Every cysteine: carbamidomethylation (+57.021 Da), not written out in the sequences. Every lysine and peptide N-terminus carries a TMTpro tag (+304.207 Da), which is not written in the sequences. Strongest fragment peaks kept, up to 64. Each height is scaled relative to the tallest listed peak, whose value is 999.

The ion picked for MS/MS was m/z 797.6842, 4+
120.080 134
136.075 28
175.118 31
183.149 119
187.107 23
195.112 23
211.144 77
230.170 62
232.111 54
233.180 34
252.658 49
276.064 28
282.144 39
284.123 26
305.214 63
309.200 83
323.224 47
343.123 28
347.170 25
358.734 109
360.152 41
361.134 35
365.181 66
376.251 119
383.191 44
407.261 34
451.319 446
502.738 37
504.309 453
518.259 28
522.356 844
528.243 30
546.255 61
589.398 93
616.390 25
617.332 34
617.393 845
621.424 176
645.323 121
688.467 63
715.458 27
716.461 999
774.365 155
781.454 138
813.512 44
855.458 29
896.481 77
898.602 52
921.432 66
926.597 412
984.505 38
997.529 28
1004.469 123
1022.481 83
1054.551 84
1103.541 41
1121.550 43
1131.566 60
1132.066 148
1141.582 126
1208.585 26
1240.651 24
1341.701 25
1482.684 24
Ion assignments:
451.32 y1
522.36 y2
621.42 y3
781.45 y4
896.48 y5
997.53 y6
1054.55 y7
1141.58 y8
1240.65 y9
1341.70 y10
1131.57 y18 2+
376.25 b1
504.31 b2
617.39 b3
716.46 b4
813.51 b5
926.60 b6
589.40 a3
688.47 a4
898.60 a6
183.15 int PL-CO
187.11 int VS
195.11 int PP
211.14 int PL
276.06 int DC
282.14 int PPS
361.13 int SGTD
383.19 int PPST
546.26 int PPSTY
645.32 int PPSTYV
120.08 imm(F)
136.08 imm(Y)
305.21 cleaved tag
1132.07 y18 2+ isotope
Hits:
- AQLVPLPPSTYVEFTVSGTDCVAK 99%
Mods: only the fixed ones
Elemental formula: C132[13C]14H233N29[15N]4O43S
Calculated monoisotopic mass: 3186.7132 Da
Precursor error: -1.7 ppm
Intensity explained: 80%
Cleavages seen: 16 of 23
From protein: Alpha-2-HS-glycoprotein (AHSG, P02765)
Taxon: Homo sapiens
Observed mass: 3186.708 Da
Stretches of unproven order: P7-F14

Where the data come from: Source species: Homo sapiens. Protease: trypsin. Note that the data were acquired on Orbitrap Exploris 480 with HCD fragmentation.